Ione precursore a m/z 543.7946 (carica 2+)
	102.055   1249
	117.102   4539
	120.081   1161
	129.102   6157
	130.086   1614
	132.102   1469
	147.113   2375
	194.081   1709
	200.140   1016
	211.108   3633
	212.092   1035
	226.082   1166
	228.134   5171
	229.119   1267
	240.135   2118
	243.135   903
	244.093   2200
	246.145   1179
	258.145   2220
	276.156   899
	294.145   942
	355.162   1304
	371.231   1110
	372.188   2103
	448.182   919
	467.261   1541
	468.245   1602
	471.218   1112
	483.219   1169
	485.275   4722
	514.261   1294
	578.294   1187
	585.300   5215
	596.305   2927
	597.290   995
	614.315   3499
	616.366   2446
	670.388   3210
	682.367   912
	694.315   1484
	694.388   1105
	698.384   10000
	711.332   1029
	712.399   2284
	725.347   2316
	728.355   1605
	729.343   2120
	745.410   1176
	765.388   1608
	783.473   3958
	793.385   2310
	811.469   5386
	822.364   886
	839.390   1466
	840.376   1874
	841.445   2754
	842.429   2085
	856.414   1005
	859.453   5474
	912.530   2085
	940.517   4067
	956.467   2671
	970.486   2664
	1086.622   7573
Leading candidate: VQNEKIENL [0.99]
Modified residues: none
Formula: C46H79N13O17
Calculated monoisotopic mass: 1085.5717 Da
Error: +2.7 ppm
Share of listed intensity explained: 29%
Protein match: Centromere-associated protein E (CENPE, Q02224)
Organism: Homo sapiens
Observed mass: 1085.575 Da
Order not fixed by the main ion series: V1-Q2, K5-I6
Annotated peaks:
	102.055   1249 imm E
	117.102   4539 ?
	120.081   1161 ?
	129.102   6157 ?
	130.086   1614 ?
	132.102   1469 y1
	147.113   2375 ?
	194.081   1709 ?
	200.140   1016 a2
	211.108   3633 b2-17
	212.092   1035 ?
	226.082   1166 ?
	228.134   5171 b2
	229.119   1267 y2-17
	240.135   2118 ?
	243.135   903 ?
	244.093   2200 ?
	246.145   1179 y2
	258.145   2220 ?
	276.156   899 ?
	294.145   942 ?
	355.162   1304 ?
	371.231   1110 internal-EKI
	372.188   2103 internal-NEK
	448.182   919 ?
	467.261   1541 ?
	468.245   1602 ?
	471.218   1112 b4
	483.219   1169 ?
	485.275   4722 internal-NEKI
	514.261   1294 ?
	578.294   1187 ?
	585.300   5215 ?
	596.305   2927 ?
	597.290   995 ?
	614.315   3499 ?
	616.366   2446 y5
	670.388   3210 ?
	682.367   912 ?
	694.315   1484 ?
	694.388   1105 b6-18
	698.384   10000 ?
	711.332   1029 ?
	712.399   2284 b6
	725.347   2316 ?
	728.355   1605 ?
	729.343   2120 ?
	745.410   1176 y6
	765.388   1608 ?
	783.473   3958 ?
	793.385   2310 ?
	811.469   5386 ?
	822.364   886 ?
	839.390   1466 ?
	840.376   1874 ?
	841.445   2754 b7
	842.429   2085 y7-17
	856.414   1005 ?
	859.453   5474 y7
	912.530   2085 ?
	940.517   4067 ?
	956.467   2671 ?
	970.486   2664 y8-17
	1086.622   7573 ?

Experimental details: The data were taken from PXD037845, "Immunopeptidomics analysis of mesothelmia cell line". Organism: Homo sapiens. The analysis was done without digesting the sample with a protease. The mass spectrometer was Orbitrap Fusion.